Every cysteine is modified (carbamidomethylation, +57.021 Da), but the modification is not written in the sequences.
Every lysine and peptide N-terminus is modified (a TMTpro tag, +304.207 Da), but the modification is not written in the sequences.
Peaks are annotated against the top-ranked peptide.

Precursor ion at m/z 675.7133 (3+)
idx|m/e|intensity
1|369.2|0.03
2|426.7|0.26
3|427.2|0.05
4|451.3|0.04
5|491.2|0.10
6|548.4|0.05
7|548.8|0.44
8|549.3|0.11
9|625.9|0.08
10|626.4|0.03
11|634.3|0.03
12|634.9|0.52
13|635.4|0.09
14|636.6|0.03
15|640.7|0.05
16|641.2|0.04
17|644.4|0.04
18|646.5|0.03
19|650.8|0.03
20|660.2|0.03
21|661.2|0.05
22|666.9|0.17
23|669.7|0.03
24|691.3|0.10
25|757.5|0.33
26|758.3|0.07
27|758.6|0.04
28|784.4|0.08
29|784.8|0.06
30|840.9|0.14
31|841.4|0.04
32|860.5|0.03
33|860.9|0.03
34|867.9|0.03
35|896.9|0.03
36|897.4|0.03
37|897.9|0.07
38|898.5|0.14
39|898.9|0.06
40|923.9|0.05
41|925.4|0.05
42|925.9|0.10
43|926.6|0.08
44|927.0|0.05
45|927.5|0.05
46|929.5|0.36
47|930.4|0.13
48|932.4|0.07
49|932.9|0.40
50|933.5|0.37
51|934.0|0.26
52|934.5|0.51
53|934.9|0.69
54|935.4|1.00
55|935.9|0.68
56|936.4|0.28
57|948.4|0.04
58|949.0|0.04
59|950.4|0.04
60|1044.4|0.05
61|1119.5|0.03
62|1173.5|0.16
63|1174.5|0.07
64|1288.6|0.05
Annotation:
  634.9 b6++
  548.8 b4++
  929.5 y8+
  757.5 y6+
  426.7 b2++
  1173.5 y10+
  840.9 b9++
  930.4 y8+ iso1
  925.9 b11++
  491.2 b3++
  691.3 b7++
  784.4 b8++
  758.3 y6+ iso1
  1174.5 y10+ iso1
  1288.6 y11+
  1044.4 y9+
  644.4 y5+
  897.4 b10++
ID: KDEDGDIWLLGR
Conf.: secure
Alternative assignments: n/a
Elemental formula: C78[13C]14H147N19[15N]4O27
Error: -0.4 ppm
Explained intensity: 33%
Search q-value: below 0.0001
Source protein: Acetyl-coenzyme A synthetase (acsA, A0A291QD06)
Location: 505-516
Protein's organism: Streptomyces formicae
Precursor neutral mass: 2024.118 Da
Residues whose order the peaks leave open: G5-D6

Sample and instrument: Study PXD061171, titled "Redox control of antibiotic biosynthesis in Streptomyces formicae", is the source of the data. The sample derives from Streptomyces formicae. Experimental condition: material: whole-cell biomass; medium: SFM agar; time: 5 days growth. Proteolysis was carried out with trypsin. How were the spectra acquired? On Orbitrap Eclipse, using CID. The fragment scans are low resolution (about ±0.5 m/z).